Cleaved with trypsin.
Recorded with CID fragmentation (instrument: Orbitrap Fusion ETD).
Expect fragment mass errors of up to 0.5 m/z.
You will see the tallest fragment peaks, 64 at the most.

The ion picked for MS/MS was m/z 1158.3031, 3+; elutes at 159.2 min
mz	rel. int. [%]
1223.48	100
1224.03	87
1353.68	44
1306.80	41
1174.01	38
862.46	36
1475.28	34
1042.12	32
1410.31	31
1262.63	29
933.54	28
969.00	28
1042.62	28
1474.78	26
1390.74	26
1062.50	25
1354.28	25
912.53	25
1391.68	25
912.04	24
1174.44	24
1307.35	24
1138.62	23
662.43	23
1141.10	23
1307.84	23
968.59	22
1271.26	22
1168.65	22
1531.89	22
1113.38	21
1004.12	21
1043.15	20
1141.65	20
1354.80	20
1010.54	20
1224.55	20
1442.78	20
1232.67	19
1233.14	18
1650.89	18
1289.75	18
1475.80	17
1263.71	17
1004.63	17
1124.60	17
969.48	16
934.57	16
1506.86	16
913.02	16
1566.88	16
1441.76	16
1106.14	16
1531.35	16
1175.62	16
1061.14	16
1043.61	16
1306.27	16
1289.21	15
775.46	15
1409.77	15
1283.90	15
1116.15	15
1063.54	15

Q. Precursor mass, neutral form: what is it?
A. 3471.887 Da, which is the difference m/z − 1.00728 multiplied by 3.

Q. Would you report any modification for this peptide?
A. Yes, it has an iTRAQ 8-plex tag on K16.

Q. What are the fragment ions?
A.
662.43	y6
775.46	y7
862.46	y8
933.54	y9
1062.50	y10
1175.62	y11
1262.63	y12
1390.74	y13
912.04	y14 2+
968.59	y15 2+
1004.12	y16 2+
1124.60	y18 2+
1232.67	y20 2+
1289.21	y21 2+
1409.77	y23 2+
1474.78	y24 2+
1010.54	b9
1138.62	b10
1353.68	b12
1650.89	b15
1042.12	b16 2+
1106.14	b17 2+
1306.27	b21 2+
1441.76	b24 2+
934.57	y9 isotope
1063.54	y10 isotope
1263.71	y12 isotope
1391.68	y13 isotope

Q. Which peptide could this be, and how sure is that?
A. NVQALEIELQSQLALK(itraq8)QSLEASLAETEGR
Confidence: near certain

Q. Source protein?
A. Keratin, type I cytoskeletal 10 (KRT10, P13645), residues 371 to 399.

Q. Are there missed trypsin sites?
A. 1, C-terminal to K16.